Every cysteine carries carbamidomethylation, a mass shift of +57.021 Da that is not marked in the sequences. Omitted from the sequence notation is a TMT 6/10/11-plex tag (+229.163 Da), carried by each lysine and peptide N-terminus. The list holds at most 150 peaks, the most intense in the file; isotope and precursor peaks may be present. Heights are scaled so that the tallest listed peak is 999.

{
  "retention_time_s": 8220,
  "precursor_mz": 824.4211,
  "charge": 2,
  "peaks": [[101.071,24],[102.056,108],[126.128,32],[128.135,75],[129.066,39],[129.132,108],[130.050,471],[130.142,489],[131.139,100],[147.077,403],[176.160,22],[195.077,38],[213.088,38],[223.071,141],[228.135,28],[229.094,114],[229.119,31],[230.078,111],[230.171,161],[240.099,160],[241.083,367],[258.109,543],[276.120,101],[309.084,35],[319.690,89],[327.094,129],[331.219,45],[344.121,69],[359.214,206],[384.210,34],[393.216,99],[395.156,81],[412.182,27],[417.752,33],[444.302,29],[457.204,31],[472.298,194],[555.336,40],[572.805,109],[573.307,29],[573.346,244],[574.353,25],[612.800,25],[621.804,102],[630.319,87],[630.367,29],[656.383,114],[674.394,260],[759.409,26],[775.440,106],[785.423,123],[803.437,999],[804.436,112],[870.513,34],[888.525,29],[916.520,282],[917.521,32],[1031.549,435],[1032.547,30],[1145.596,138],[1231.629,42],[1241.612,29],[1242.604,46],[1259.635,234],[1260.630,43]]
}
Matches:
* ELTTEIDNNIEQ (prob. 99%)
Elemental formula: C66[13C]4H115N16[15N]O28; Monoisotopic mass: 1646.8202 Da; Error: +4.5 ppm; Explained intensity: 74%; Bond coverage: 11 of 11
Matched peaks: 101.071 (Q immonium), 102.056 (E immonium), 126.128 (reporter ion), 128.135 (reporter ion), 129.066 (y1-H2O+), 129.132 (reporter ion), 130.142 (reporter ion), 131.139 (reporter ion), 147.077 (y1+), 228.135 (int NI), 229.094 (int NN), 229.119 (int ID), 230.078 (int DN), 230.171 (tag ion), 258.109 (y2-H2O+), 276.120 (y2+), 331.219 (a1+), 344.121 (int DNN), 359.214 (b1+), 444.302 (a2+), 457.204 (int IDNN), 472.298 (b2+), 555.336 (b3-H2O+), 573.346 (b3+), 574.353 (b3+ 13C), 656.383 (b4-H2O+), 674.394 (b4+), 775.440 (a5+), 785.423 (b5-H2O+), 803.437 (b5+), 804.436 (b5+ 13C), 888.525 (a6+), 916.520 (b6+), 917.521 (b6+ 13C), 1031.549 (b7+), 1032.547 (b7+ 13C), 1145.596 (b8+), 1242.604 (b9-NH3+), 1259.635 (b9+), 1260.630 (b9+ 13C)

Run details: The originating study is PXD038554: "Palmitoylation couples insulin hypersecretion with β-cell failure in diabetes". The biological material was derived from Mus musculus. The digestion used trypsin. Mass spectrometer: Q Exactive HF.